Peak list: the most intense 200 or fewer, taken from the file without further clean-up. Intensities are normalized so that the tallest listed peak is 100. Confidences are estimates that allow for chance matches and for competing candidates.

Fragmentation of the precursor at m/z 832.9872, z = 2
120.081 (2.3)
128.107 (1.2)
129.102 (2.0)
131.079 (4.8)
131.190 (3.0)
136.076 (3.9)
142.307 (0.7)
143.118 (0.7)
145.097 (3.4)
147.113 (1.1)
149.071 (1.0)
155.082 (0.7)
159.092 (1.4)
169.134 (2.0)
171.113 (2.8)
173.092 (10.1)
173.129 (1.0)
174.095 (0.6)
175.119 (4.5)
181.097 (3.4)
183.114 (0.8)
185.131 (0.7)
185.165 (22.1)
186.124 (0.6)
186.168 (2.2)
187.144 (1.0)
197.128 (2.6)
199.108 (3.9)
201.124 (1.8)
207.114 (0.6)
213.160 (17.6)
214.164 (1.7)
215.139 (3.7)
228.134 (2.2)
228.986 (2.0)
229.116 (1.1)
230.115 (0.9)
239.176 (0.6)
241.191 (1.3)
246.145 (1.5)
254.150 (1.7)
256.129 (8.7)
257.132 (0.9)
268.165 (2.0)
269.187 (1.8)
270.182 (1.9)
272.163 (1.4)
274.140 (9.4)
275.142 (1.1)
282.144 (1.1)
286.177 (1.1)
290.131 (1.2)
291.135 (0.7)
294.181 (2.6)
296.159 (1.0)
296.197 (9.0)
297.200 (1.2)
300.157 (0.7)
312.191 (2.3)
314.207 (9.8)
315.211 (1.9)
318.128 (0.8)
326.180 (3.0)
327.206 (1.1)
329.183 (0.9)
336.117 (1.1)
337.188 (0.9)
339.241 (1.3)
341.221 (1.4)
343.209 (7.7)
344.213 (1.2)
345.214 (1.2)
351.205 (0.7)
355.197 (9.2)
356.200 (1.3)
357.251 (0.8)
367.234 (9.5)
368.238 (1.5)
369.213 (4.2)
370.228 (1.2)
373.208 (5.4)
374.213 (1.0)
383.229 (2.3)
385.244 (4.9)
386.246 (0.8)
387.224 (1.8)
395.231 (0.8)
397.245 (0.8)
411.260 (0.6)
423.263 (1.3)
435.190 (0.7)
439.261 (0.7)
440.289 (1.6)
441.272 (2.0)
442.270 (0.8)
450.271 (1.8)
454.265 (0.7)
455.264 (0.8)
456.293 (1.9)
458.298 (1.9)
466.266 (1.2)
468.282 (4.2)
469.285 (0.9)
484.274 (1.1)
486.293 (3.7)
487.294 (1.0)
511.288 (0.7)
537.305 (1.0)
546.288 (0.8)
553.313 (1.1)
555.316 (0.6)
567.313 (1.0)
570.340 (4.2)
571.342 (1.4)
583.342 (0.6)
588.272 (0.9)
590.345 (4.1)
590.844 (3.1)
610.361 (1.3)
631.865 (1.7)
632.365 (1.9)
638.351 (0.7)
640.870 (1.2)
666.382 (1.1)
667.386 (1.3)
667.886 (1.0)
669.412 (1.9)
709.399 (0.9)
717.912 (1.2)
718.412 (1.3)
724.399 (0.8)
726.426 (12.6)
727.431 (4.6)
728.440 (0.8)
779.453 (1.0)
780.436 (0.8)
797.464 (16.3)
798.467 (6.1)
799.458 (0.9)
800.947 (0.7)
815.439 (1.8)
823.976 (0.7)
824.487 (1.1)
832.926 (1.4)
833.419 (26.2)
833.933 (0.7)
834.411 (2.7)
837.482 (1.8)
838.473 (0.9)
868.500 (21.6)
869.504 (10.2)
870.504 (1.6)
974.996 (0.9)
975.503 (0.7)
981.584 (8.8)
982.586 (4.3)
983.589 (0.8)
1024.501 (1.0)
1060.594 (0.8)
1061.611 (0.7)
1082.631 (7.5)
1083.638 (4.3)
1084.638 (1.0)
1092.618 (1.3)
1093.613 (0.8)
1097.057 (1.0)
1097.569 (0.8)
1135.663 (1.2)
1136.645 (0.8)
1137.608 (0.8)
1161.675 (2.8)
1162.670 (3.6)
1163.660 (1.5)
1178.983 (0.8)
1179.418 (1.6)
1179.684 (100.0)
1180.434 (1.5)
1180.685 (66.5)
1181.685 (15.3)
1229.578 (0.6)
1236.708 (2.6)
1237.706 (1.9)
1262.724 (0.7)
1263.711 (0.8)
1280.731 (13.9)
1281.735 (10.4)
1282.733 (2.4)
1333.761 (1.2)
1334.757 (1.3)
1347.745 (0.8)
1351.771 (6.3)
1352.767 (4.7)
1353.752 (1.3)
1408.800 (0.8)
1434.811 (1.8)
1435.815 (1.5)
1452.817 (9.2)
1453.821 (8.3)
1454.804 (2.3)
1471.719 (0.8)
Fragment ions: 175.119 (y1), 343.209 (y3), 456.293 (y4), 570.340 (y5), 726.426 (y7), 981.584 (y10), 1082.631 (y11), 1179.684 (y12), 590.345 (y12^2+), 1280.731 (y13), 640.870 (y13^2+), 1351.771 (y14), 1452.817 (y15), 213.160 (b2), 314.207 (b3), 385.244 (b4), 486.293 (b5), 583.342 (b6), 326.180 (y3-17), 553.313 (y5-17), 709.399 (y7-17), 780.436 (y8-17), 1161.675 (y12-18), 1262.724 (y13-18), 1263.711 (y13-17), 631.865 (y13-18^2+), 1333.761 (y14-18), 667.386 (y14-18^2+), 1434.811 (y15-18), 717.912 (y15-18^2+), 296.197 (b3-18), 367.234 (b4-18), 468.282 (b5-18), 666.382 (b7-18), 185.165 (a2), 357.251 (a4), 458.298 (a5), 823.976 (precursor-18^2+), 145.097 (int. TA-28), 155.082 (int. TA-18), 171.113 (int. TP-28), 173.092 (int. TA), 181.097 (int. TP-18), 187.144 (int. IT-28), 197.128 (int. IT-18), 199.108 (int. TP), 215.139 (int. IT), 228.134 (int. NL), 256.129 (int. TAT-18), 268.165 (int. ITA-18), 274.140 (int. TAT), 282.144 (int. TPT-18), 286.177 (int. ITA), 294.181 (int. PTL-18), 300.157 (int. TPT), 312.191 (int. PTL), 383.229 (int. PTLA), 387.224 (int. ITAT), 454.265 (int. PTLAA), 511.288 (int. PTLAAG), 174.095 (int. TA iso1), 186.168 (a2 iso1), 214.164 (b2 iso1), 257.132 (int. TAT-18 iso1), 275.142 (int. TAT iso1), 297.200 (b3-18 iso1), 315.211 (b3 iso1), 344.213 (y3 iso1), 368.238 (b4-18 iso1), 386.246 (b4 iso1), 469.285 (b5-18 iso1), 487.294 (b5 iso1), 571.342 (y5 iso1), 590.844 (y12^2+ iso1), 632.365 (y13-18^2+ iso1), 667.886 (y14-18^2+ iso1), 718.412 (y15-18^2+ iso1), 727.431 (y7 iso1), 728.440 (y7 iso2), 982.586 (y10 iso1), 983.589 (y10 iso2), 1083.638 (y11 iso1), 1084.638 (y11 iso2), 1162.670 (y12-18 iso1), 1180.685 (y12 iso1), 1181.685 (y12 iso2), 1281.735 (y13 iso1), 1282.733 (y13 iso2), 1334.757 (y14-18 iso1), 1352.767 (y14 iso1), 1435.815 (y15-18 iso1), 1453.821 (y15 iso1)
ID: VITATPTLAAGVNLPAR
Probability correct: 0.99
Alternatives: nothing close
Molecular formula: C74H129N21O22
Theoretical neutral mass: 1663.9621 Da
Matched intensity: 69%
Bonds covered: 11 of 16
Residues the ladder does not order: V1-I2, L8-A10, G11-V12, P15-A16

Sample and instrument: Proteins were digested with trypsin. These are HCD spectra acquired on Orbitrap Exploris 480.